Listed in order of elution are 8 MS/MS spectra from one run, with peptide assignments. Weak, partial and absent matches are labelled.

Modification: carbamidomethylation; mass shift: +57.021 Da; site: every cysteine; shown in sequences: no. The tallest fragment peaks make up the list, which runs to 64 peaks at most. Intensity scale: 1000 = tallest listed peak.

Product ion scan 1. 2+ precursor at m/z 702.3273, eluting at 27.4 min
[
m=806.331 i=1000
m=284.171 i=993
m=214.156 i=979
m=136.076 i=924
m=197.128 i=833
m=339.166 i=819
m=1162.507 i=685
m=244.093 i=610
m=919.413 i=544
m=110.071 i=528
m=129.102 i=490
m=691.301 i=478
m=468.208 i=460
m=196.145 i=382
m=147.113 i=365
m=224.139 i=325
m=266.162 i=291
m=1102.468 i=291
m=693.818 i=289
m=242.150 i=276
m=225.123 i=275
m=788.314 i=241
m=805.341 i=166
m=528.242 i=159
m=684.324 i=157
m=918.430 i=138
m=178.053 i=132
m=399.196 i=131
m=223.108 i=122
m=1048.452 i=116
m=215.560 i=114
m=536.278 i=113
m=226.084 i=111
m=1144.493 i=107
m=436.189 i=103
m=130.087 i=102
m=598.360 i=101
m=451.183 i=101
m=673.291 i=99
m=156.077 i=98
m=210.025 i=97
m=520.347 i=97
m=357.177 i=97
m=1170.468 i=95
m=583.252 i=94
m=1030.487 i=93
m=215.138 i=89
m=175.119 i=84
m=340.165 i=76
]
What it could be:
1) QLNEIN(+0.98)YEDHK 0.85
2) QLN(+0.98)EINYEDHK 0.15
The fragments leave the site open.
Mods: deamidation on N6 | Precursor mass error: +2.5 ppm | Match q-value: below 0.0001
Ions assigned under the best match: H immonium 110.071, y1-H2O 129.102, y1-NH3 130.087, Y immonium 136.076, y1 147.113, a2 214.156, b2-H2O 224.139, b2-NH3 225.123, internal NE-H2O 226.084, b2 242.150, internal NE 244.093, y2-H2O 266.162, y2 284.171, b3-NH3 339.166, internal LNE 357.177, y3 399.196, b4-NH3 468.208, y4 528.242, y5-H2O 673.291, y5 691.301, precursor-NH3++ 693.818, y6-H2O 788.314, y6 806.331, y7 919.413, y8 1048.452, b9-H2O 1102.468, y9-H2O 1144.493, y9 1162.507

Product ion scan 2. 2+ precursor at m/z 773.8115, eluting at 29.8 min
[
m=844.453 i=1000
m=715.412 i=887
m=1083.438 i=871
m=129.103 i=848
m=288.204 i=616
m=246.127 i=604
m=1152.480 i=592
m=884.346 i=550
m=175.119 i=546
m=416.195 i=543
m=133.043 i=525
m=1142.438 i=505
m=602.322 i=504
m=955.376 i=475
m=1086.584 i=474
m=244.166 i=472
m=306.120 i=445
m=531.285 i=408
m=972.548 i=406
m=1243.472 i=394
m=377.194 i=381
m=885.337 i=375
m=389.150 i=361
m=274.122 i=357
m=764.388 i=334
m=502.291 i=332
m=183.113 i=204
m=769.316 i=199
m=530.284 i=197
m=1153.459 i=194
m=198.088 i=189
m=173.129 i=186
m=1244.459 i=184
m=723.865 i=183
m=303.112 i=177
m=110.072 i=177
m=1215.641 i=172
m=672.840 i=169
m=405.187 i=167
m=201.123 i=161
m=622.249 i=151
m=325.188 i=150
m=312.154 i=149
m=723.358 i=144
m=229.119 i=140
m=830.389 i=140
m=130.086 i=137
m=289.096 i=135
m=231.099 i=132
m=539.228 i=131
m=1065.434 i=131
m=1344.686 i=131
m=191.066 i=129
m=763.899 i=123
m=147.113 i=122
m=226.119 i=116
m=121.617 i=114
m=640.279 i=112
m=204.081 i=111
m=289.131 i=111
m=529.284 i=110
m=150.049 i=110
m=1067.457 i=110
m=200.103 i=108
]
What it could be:
1) KCSYTEDAQCIDG 0.99
Mods: only the fixed ones | Precursor mass error: +0.6 ppm | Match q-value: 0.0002 | Termini: one end was not made by the enzyme
Ions assigned: C(cam) immonium 133.043, y2 191.066, b2 289.131, b4 539.228, b5 640.279, b6 769.316, b7 884.346, b8 955.376, b9-H2O 1065.434, b9 1083.438, y10-H2O 1153.459, b10 1243.472

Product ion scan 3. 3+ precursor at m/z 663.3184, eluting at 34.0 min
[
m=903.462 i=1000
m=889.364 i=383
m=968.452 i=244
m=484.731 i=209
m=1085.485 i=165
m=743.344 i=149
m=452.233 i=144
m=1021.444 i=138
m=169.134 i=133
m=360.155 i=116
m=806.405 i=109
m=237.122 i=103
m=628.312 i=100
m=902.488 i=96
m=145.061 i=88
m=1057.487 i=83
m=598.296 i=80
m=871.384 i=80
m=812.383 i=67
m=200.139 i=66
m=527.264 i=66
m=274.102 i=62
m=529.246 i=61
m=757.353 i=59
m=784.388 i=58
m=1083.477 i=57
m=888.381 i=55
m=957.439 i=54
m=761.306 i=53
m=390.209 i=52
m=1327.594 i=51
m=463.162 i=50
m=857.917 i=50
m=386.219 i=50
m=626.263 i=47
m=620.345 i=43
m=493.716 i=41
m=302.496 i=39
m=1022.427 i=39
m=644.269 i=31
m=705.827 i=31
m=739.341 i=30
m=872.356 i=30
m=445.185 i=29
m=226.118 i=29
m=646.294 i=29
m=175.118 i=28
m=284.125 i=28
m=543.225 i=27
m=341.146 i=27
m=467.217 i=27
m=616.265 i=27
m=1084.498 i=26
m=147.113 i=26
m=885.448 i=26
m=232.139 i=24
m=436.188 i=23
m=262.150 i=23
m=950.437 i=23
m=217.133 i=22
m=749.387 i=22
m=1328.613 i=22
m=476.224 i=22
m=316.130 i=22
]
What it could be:
1) SGQ(+0.98)SEDRQPVPGQ(+0.98)QMTLK 0.95
Mods: deamidation on Q3 and deamidation on Q13 | Precursor mass error: +0.9 ppm | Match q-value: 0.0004
Ions assigned: b2 145.061, y1 147.113, internal QP 226.118, b3 274.102, internal PGQ(+0.98) 284.125, b8++ 445.185, y8++ 452.233, b9++ 493.716, internal PGQ(+0.98)QM 543.225, y5 620.345, internal PGQ(+0.98)QMT 644.269, y6 749.387, b7 761.306, y7 806.405, y15++ 857.917, y8-H2O 885.448, b8 889.364, y8 903.462, a10 1057.487, b10 1085.485

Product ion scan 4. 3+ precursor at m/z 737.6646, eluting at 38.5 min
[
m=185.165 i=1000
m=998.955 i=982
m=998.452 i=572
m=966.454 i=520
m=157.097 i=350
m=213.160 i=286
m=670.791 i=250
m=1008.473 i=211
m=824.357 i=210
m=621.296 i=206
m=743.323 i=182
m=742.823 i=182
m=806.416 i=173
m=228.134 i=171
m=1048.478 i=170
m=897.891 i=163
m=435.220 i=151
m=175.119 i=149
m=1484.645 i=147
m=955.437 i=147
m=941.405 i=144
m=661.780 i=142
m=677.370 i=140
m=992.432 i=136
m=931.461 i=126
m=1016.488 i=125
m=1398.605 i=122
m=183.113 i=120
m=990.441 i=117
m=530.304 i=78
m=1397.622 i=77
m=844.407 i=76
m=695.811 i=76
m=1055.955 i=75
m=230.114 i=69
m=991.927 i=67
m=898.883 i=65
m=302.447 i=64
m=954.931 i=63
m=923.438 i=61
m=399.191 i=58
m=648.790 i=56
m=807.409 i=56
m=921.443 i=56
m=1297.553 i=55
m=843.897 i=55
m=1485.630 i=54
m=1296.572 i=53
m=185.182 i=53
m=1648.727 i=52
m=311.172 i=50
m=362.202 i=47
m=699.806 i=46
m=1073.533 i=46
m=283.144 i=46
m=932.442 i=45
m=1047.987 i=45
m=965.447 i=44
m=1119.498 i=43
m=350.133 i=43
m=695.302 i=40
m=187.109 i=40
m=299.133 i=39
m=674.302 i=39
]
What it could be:
1) VGATSFYSTCQSN(+0.98)GKWSNSK at M+1 0.90
Mods: deamidation on N13
Ions assigned: b2 157.097, b3 228.134, internal GAT 230.114, b4-H2O 311.172, y4 435.220, y5 621.296, y11++ 648.790, y13++ 742.823, y13++ iso1 743.323, y7 806.416, y14++ 824.357, y15++ 897.891, y8 921.443, y16++ 941.405, y17++ 991.927, y17++ iso1 992.432, y9 1008.473, y19++ 1055.955, y10-NH3 1119.498, y11 1296.572, y12 1397.622, y13 1484.645

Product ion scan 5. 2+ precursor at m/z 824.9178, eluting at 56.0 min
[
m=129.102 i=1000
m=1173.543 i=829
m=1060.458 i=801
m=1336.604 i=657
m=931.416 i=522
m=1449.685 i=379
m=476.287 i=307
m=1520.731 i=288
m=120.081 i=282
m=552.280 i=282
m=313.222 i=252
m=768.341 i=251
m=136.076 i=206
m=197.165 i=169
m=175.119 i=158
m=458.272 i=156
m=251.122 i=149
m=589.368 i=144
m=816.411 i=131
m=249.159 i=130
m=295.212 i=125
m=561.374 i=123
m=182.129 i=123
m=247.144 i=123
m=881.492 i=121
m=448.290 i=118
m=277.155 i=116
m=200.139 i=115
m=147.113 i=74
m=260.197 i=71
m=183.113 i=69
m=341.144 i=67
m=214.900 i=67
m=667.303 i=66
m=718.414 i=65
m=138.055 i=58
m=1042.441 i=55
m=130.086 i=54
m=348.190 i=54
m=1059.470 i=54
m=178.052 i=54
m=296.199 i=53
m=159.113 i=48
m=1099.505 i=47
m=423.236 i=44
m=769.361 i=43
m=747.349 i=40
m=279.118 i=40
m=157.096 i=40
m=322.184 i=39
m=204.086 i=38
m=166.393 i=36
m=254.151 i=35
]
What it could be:
1) KALYLQ(+0.98)YTDETFR 0.99
Mods: deamidation on Q6 | Precursor mass error: +4.0 ppm | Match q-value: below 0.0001
Ions assigned: F immonium 120.081, Y immonium 136.076, y1 175.119, b2-H2O 182.129, b2-NH3 183.113, b2 200.139, internal LY-CO 249.159, internal LY 277.155, b3-H2O 295.212, b3-NH3 296.199, b3 313.222, y2 322.184, internal ALY 348.190, y3 423.236, a4 448.290, b4-H2O 458.272, b4 476.287, y4 552.280, a5 561.374, b5 589.368, y5 667.303, b6 718.414, y6 768.341, precursor-NH3++ 816.411, y7 931.416, y8-H2O 1042.441, y8 1060.458, y9 1173.543, y10 1336.604, y11 1449.685, y12 1520.731

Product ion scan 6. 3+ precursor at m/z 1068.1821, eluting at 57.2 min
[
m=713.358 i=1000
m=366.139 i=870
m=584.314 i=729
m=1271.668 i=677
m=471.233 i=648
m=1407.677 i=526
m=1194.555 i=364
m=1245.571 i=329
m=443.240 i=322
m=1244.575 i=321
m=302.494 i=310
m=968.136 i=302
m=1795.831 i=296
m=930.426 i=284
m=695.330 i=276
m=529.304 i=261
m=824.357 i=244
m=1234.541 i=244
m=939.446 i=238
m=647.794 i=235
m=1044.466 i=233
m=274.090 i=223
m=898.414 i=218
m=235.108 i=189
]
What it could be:
1) SFVHLEPMSHELPCGHTQTVQAHYILNG 0.90
Mods: only the fixed ones | Precursor mass error: +3.8 ppm | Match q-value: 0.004 | Termini: one end was not made by the enzyme
Ions assigned: b2 235.108, a4 443.240, b4 471.233, b5 584.314, b11++ 647.794, b12-H2O++ 695.330, b6 713.358, y16++ 898.414, b18++ 1044.466, y22++ 1245.571, b12 1407.677, y16 1795.831

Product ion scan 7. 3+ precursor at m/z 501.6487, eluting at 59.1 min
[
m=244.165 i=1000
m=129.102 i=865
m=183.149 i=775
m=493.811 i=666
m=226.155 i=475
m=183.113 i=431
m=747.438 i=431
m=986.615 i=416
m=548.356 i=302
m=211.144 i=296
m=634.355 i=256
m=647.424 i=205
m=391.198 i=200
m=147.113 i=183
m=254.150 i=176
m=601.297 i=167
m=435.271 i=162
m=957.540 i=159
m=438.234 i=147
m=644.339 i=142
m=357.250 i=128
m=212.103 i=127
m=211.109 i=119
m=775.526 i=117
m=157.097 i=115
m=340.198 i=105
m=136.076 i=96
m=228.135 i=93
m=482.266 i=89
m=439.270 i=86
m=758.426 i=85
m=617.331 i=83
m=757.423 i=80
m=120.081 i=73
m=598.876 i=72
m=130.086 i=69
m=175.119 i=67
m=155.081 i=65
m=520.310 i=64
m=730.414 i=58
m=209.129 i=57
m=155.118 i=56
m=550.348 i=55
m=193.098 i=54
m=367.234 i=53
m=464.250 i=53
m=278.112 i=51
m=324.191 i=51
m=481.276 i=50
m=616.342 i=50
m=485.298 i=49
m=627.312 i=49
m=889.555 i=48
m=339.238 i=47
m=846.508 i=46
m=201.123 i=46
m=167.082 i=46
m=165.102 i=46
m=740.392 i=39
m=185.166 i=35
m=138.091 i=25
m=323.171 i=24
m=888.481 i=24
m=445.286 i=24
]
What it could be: no peptide assigned

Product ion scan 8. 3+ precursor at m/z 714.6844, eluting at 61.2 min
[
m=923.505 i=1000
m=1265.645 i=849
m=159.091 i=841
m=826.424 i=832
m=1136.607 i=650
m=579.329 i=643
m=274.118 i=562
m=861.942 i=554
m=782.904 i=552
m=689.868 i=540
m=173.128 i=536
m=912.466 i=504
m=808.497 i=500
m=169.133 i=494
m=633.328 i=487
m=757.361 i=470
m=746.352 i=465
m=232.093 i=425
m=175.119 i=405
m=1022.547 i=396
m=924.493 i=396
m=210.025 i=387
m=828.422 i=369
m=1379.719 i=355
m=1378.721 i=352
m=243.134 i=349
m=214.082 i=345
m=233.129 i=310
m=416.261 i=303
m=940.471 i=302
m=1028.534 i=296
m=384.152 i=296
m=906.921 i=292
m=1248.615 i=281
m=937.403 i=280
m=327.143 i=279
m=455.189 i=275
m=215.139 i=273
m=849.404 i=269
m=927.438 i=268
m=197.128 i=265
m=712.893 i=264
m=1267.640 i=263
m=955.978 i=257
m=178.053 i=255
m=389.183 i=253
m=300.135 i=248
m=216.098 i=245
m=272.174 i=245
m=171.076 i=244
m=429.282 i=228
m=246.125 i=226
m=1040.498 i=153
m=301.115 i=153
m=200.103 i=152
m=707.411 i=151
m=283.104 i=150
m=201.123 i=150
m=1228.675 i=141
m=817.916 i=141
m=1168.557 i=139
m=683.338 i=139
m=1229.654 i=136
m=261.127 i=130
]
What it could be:
1) SGSSTASWIQ(+0.98)NVDTKYQIR 0.95
2) SGSSTASWIQN(+0.98)VDTKYQIR 0.05
The fragments leave the site open.
Mods: deamidation on Q10 | Precursor mass error: -3.5 ppm | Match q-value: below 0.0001
Ions assigned under the best match: W immonium 159.091, y1 175.119, b3-H2O 214.082, internal IQ(+0.98)-CO 215.139, b3 232.093, internal IQ(+0.98) 243.134, internal SW-CO 246.125, internal SW 274.118, b4-H2O 301.115, y3 416.261, y4 579.329, y10++ 633.328, y11++ 689.868, y5 707.411, y12++ 782.904, y13-NH3++ 817.916, y13++ 826.424, y14++ 861.942, y15++ 912.466, y7 923.505, y16++ 955.978, y8 1022.547, y9 1136.607, y10-NH3 1248.615, y10 1265.645, y11 1378.721, y11 iso1 1379.719

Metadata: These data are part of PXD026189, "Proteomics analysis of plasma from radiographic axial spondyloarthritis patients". Sampled organism(s): Homo sapiens. The sample: material: depleted plasma; time: baseline; treatment: none (pre-treatment); clinical group: axial spondyloarthritis, non-responder. Peptides were generated by digestion with trypsin. Mass spectrometer used: Q Exactive HF.